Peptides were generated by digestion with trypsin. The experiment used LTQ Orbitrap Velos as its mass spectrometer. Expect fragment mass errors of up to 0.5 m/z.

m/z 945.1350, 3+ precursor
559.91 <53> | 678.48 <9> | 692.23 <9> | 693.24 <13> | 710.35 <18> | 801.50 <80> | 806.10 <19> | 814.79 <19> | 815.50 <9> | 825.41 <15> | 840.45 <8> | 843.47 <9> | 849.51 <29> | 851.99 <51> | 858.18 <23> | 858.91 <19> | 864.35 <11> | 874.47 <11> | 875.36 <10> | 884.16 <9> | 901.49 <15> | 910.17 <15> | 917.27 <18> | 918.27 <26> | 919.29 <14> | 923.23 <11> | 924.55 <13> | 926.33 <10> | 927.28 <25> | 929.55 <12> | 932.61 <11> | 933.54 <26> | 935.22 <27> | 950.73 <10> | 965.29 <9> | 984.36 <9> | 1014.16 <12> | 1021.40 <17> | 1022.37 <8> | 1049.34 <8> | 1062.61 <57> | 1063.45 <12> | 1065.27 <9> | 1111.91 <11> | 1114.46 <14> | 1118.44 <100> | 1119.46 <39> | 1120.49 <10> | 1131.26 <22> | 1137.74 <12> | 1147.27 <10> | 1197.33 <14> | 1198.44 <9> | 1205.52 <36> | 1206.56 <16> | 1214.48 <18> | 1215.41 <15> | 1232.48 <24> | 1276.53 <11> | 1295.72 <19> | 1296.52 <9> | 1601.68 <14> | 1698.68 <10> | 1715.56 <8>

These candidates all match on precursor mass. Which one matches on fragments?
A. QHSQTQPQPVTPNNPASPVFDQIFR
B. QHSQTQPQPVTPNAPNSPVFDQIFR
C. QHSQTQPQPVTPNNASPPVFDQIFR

It's C: QHSQTQPQPVTPNNASPPVFDQIFR. Count of matched b and y ions: 15 for A, 15 for B and 21 for C.

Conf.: confident
Matched peaks: 825.41 -> y6 | 1021.40 -> y8 | 1118.44 -> y9 | 559.91 -> y9++ | 1205.52 -> y10 | 1276.53 -> y11 | 1601.68 -> y14 | 801.50 -> y14++ | 851.99 -> y15++ | 901.49 -> y16++ | 1014.16 -> y18++ | 1062.61 -> y19++ | 935.22 -> b8 | 1232.48 -> b11 | 814.79 -> b15++ | 858.18 -> b16++ | 692.23 -> b6-H2O | 917.27 -> b8-H2O | 918.27 -> b8-NH3 | 1214.48 -> b11-H2O | 849.51 -> b16-H2O++ | 919.29 -> b8-NH3 M+1 | 1022.37 -> y8 M+1 | 1119.46 -> y9 M+1 | 1206.56 -> y10 M+1